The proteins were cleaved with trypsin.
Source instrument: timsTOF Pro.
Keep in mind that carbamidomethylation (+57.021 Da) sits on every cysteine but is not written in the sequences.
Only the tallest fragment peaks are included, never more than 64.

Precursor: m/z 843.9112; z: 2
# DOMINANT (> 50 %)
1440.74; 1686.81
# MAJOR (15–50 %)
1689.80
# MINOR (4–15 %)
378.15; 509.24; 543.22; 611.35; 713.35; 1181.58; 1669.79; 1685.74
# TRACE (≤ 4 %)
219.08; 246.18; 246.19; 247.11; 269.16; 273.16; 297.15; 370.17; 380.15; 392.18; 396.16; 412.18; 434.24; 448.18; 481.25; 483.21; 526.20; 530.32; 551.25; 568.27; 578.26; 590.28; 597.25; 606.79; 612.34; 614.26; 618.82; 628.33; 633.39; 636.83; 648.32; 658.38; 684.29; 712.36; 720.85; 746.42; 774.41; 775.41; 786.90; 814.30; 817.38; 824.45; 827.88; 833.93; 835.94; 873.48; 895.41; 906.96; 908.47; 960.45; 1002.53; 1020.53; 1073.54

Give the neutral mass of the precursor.
First m/z − 1.00728, then × 2: 1685.808 Da.

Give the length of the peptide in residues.
Peptide length = 15 residues.

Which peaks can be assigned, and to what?
- 246.18: y2 +VK
- 611.35: y5 +HDL
- 774.41: y6 +Y
- 873.48: y7 +V
- 1002.53: y8 +E
- 1073.54: y9 +A
- 636.83: y11^2 +QA
- 1440.74: y13 +PA
- 543.22: b5
- 614.26: b6 +A
- 628.33: y11-NH3^2
- 712.36: y13-NH3^2
- 526.20: b5-NH3
- 895.41: b9-H2O
- 219.08: a2
- 1686.81: p
- 392.18: internal EVY
- 568.27: internal PAQAAE

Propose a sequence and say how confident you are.
* DMPAQAAEVYHDLVK, secure, 99%

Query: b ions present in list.
b5 and b6.